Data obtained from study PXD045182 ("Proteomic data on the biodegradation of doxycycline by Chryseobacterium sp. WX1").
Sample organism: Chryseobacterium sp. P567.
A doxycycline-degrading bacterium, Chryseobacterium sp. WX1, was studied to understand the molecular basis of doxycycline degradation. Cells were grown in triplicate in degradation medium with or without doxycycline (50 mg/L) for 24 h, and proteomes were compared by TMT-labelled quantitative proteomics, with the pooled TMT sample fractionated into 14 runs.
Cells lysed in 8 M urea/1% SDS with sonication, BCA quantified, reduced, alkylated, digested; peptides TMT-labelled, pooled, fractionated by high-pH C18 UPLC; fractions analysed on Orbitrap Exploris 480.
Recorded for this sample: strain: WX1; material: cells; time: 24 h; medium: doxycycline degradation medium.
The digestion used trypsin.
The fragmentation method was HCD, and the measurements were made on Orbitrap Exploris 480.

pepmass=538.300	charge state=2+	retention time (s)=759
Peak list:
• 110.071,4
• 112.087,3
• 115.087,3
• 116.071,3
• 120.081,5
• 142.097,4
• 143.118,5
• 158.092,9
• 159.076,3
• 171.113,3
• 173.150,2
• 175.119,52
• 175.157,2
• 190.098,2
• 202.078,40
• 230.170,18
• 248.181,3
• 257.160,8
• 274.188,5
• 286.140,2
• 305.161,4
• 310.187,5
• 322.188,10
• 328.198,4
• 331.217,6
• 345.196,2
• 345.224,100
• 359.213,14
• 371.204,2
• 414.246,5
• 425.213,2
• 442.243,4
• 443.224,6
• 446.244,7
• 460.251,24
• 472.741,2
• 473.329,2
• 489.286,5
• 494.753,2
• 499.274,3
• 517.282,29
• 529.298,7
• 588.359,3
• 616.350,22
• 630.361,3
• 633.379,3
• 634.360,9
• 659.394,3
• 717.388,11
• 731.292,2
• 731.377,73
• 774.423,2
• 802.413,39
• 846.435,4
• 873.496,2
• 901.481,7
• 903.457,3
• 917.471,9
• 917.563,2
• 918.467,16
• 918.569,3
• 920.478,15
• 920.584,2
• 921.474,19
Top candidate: [TMT6plex]-ESAVDAVR
Confidence: 99%
Calculated monoisotopic mass: 1074.5872 Da
Matched intensity: 71%
Backbone bonds with an ion: 7 of 7
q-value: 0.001
Observed mass: 1074.585 Da
Order taken from the database: none
Marked peaks:
m/z 175.119: y1
m/z 274.188: y2
m/z 345.224: y3
m/z 460.251: y4
m/z 630.361: y6
m/z 717.388: y7
m/z 359.213: b1
m/z 446.244: b2
m/z 517.282: b3
m/z 616.350: b4
m/z 731.377: b5
m/z 802.413: b6
m/z 901.481: b7
m/z 158.092: y1-NH3
m/z 257.160: y2-NH3
m/z 328.198: y3-NH3
m/z 442.243: y4-H2O
m/z 443.224: y4-NH3
m/z 499.274: b3-H2O
m/z 331.217: a1
m/z 489.286: a3
m/z 588.359: a4
m/z 774.423: a6
m/z 529.298: precursor-H2O²⁺
m/z 143.118: internal-AV-CO
m/z 159.076: internal-SA
m/z 171.113: internal-AV
m/z 286.140: internal-AVD
m/z 112.087: immonium R-NH3
m/z 230.170: intact tag